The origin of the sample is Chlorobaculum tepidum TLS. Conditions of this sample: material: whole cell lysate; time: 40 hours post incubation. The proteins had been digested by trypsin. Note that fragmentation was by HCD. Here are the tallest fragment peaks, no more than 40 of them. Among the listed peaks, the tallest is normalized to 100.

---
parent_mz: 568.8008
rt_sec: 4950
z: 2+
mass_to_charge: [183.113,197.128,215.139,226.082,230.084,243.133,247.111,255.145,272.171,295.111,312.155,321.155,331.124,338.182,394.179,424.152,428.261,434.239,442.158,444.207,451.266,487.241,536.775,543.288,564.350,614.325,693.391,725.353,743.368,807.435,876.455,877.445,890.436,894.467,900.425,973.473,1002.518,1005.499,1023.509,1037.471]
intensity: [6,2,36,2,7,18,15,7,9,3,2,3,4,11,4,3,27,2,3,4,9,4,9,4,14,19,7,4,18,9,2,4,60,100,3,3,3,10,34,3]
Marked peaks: y2 +YR = 338.182; y3 +L = 451.266; y4 +L = 564.350; y5 +E = 693.391; y6 +N = 807.435; y7 +S = 894.467; y8 +E = 1023.509; b2 +IE = 243.133; b4 +SN = 444.207; y2-NH3 = 321.155; y3-NH3 = 434.239; y7-H2O = 876.455; y7-NH3 = 877.445; y8-H2O = 1005.499; b3-H2O = 312.155; a2 = 215.139; internal-ESN = 331.124
Proposed peptide: IESNELLYR
How sure: 99%
PTMs: none; Chemical formula: C50H81N13O17; Calculated monoisotopic mass: 1135.5873 Da; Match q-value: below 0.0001; From protein: Peptide ABC transporter, permease protein, putative (CT1364, Q8KCP9); Protein's organism: Chlorobaculum tepidum; Residues the ladder does not order: Y8-R9
Looks chimeric with: VM[+15.9949]FEADGVPR [z=2] - b2 = 247.111; y2 = 272.171; b3 = 394.179; y4 = 428.261; y5 = 543.288; y6 = 614.325; y7 = 743.368; y8 = 890.436; y9 = 1037.471